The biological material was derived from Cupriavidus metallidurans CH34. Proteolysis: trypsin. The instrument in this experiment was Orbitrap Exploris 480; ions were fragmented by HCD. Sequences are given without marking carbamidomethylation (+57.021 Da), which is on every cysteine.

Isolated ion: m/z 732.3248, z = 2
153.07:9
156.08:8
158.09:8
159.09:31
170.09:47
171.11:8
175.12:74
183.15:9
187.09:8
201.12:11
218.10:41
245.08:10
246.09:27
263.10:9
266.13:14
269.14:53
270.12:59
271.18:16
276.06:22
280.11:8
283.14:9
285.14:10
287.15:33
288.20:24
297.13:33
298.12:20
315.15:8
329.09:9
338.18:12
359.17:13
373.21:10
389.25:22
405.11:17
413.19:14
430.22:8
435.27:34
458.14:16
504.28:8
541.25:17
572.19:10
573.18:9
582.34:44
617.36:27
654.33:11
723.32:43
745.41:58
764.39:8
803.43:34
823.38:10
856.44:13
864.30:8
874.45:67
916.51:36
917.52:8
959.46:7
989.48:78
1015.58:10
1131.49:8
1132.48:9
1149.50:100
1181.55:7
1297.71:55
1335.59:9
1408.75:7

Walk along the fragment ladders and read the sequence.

Precursor m/z = 732.3248, charge = 2+, neutral mass = 1462.635 Da.

y ladder, read from the C-terminal end, beginning with water plus a proton (19.018):
y1 175.12: +156.10 = R
y2 288.20: +113.08 = L/I
y3 435.27: +147.07 = F
y4 582.34: +147.07 = F
y5 745.41: +163.07 = Y
y6 874.45: +129.04 = E
y7 989.48: +115.03 = D
y8 1149.50: +160.02 = C(+57.02)
y9 1335.59: +186.09 = W
Delta (MH+ - last y): 128.05 = Q

With a calculated mass of 1462.634 Da, QWCDEYFFLR is the matched peptide. These steps cannot tell L from I.

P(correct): 99%
Labelled peaks: y1 175.12, y2 288.20, y3 435.27, y4 582.34, y5 745.41, y5^2 373.21, y6 874.45, y7 989.48, y8 1149.50, y9 1335.59, b2 315.15, y1-NH3 158.09, y2-NH3 271.18, y6-H2O 856.44, y8-H2O 1131.49, y8-NH3 1132.48, b2-H2O 297.13, b2-NH3 298.12, b3-NH3 458.14, b4-H2O 572.19, b4-NH3 573.18, b6-H2O 864.30, a2 287.15, prec-H2O^2 723.32, int. DE 245.08, int. CD 276.06, int. CDE 405.11, W immonium 159.09
Probable second peptide in the scan: NMIGAFHQPNAVIADIDTLR, 3+, precursor 732.71. Ions: b2 246.09, b3 359.17, y3 389.25, y4 504.28, y5 617.36, y7 803.43, y8 916.51, y9 1015.58, b11 1181.55, y12 1297.71